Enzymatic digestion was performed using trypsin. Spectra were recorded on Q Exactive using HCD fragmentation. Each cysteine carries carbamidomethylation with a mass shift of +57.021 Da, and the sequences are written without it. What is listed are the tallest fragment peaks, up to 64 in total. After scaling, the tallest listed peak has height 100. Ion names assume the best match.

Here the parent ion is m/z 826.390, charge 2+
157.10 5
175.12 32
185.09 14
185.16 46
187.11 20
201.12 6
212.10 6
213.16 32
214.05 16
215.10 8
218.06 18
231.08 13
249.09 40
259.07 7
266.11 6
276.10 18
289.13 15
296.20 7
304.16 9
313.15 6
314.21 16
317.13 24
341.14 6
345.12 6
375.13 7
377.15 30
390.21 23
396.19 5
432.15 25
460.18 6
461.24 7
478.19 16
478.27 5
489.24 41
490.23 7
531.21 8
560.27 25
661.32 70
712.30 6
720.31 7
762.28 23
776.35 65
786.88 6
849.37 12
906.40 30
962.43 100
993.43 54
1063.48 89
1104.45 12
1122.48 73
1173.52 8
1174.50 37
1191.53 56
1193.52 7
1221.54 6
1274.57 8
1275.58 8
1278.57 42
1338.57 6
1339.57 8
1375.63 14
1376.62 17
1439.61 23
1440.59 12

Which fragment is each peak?
175.12  y1
185.16  a2
201.12  internal-VT
213.16  b2
231.08  internal-TM[Oxidation]-H2O
249.09  internal-TM[Oxidation]
276.10  internal-M[Oxidation]Q
296.20  b3-H2O
304.16  y2
314.21  b3
377.15  internal-TM[Oxidation]Q
461.24  b4
478.19  internal-TM[Oxidation]QT
489.24  y4
531.21  internal-QTWD
560.27  y5
661.32  y6
720.31  y12++
776.35  y7
962.43  y8
1063.48  y9
1173.52  y10-H2O
1174.50  y10-NH3
1191.53  y10
1274.57  y11-CH4SO
1275.58  y11-CH4SO isotope
1338.57  y11
1339.57  y11 isotope
1439.61  y12

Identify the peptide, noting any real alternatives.
LVTM[Oxidation]QTWDTAGQER [0.99]

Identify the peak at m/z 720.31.
At m/z 720.31: y12++, corresponding to the last 12 residues (TMQTWDTAGQER), charge 2+.

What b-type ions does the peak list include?
b2, b3 and b4.

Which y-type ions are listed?
y1, y2, y4, y5, y6, y7, y8, y9, y10, y11 and y12.